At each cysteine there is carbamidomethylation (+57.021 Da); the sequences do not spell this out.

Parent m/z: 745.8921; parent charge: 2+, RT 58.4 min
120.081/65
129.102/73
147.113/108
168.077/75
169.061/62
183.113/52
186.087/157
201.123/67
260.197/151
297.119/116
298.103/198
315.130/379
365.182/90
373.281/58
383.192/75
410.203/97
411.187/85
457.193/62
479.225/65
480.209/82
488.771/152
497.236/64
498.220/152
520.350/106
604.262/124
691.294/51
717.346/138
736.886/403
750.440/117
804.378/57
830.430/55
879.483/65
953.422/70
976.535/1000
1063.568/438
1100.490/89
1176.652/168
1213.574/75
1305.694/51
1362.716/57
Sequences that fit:
- QGELSPETEFILK [moderate]
- QGEISPETEFILK [very weak]
Leucine and isoleucine cannot be told apart here.
Observed mass: 1489.770 Da
Marked peaks under the best match:
mz,ion
147.11,y1
260.20,y2
373.28,y3
520.35,y4
750.44,y6
879.48,y7
976.54,y8
488.77,y8(2+)
1063.57,y9
1176.65,y10
1305.69,y11
1362.72,y12
186.09,b2
315.13,b3
129.10,y1-H2O
168.08,b2-H2O
169.06,b2-NH3
297.12,b3-H2O
298.10,b3-NH3
410.20,b4-H2O
411.19,b4-NH3
497.24,b5-H2O
498.22,b5-NH3
953.42,b9-H2O
1100.49,b10-H2O
1213.57,b11-H2O
736.89,parent-H2O(2+)
183.11,int(LS-H2O)
201.12,int(LS)
457.19,int(PETE)
604.26,int(PETEF)
717.35,int(PETEFI)
120.08,imm. F

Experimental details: The study's record names Sulfurospirillum multivorans and Sulfurospirillum cavolei NBRC 109482. Sample conditions: material: cells; extract: crude extract, short SDS gel cleanup. For digestion, trypsin was used. Peptides were fragmented with HCD and the spectra were recorded on Orbitrap Fusion.